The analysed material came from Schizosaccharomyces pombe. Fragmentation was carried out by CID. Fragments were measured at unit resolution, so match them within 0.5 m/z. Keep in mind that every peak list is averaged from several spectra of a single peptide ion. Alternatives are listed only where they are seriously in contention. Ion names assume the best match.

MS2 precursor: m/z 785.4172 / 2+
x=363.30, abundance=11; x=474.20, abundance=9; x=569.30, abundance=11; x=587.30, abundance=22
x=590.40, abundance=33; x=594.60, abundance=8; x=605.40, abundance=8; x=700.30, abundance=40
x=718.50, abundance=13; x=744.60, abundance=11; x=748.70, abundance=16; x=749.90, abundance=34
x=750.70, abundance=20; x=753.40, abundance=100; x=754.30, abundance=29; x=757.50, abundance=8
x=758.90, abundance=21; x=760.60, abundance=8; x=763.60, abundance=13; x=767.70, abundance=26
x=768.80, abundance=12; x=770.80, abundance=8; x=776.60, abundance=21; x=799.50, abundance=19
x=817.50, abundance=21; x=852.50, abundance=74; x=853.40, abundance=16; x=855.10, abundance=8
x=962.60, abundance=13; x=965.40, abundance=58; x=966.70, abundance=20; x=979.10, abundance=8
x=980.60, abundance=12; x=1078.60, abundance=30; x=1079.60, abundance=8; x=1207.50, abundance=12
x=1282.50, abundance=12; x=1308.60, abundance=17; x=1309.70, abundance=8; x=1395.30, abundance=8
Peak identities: [(363.30, "y3"), (590.40, "y5"), (753.40, "y6"), (852.50, "y7"), (965.40, "y8"), (1078.60, "y9"), (1282.50, "y11"), (605.40, "b6"), (718.50, "b7"), (817.50, "b8"), (980.60, "b9"), (1207.50, "b11"), (1308.60, "b12"), (474.20, "b5-H2O"), (587.30, "b6-H2O"), (700.30, "b7-H2O"), (799.50, "b8-H2O"), (962.60, "b9-H2O"), (776.60, "precursor-H2O++"), (754.30, "y6 iso1"), (853.40, "y7 iso1"), (1079.60, "y9 iso1"), (1309.70, "b12 iso1")]
Candidate: TGEGFLLVYNITSR (99%)
Monoisotopic mass: 1568.8199 Da; Protein match: Ras-like protein 1 (ras1, P08647)